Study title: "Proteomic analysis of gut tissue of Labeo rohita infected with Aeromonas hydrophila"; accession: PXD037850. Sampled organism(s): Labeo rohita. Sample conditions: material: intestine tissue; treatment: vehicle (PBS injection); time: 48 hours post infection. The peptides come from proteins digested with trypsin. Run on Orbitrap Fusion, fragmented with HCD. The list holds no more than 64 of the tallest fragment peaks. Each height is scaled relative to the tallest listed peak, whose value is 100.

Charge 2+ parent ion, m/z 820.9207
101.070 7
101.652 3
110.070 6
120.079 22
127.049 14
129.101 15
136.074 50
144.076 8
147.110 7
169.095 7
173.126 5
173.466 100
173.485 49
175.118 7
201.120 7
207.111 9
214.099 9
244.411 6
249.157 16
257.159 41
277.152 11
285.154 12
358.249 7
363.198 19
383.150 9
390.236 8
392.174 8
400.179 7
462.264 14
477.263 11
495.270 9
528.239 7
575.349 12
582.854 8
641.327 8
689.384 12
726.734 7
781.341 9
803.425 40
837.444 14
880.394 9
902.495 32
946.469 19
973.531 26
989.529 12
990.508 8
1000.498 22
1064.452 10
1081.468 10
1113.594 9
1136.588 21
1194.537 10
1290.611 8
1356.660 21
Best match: [Carbamidomethyl]-NLDQLYNFVSAATK, probability 60%
Observed mass: 1639.827 Da
Annotation: 101.070 = immonium Q, 120.079 = immonium F, 129.101 = y1-H2O, 136.074 = immonium Y, 144.076 = a1, 147.110 = y1, 257.159 = a2, 285.154 = b2, 383.150 = b3-NH3, 390.236 = y4, 400.179 = b3, 477.263 = y5, 528.239 = b4, 641.327 = b5, 837.444 = y8, 1000.498 = y9, 1113.594 = y10, 1356.660 = y12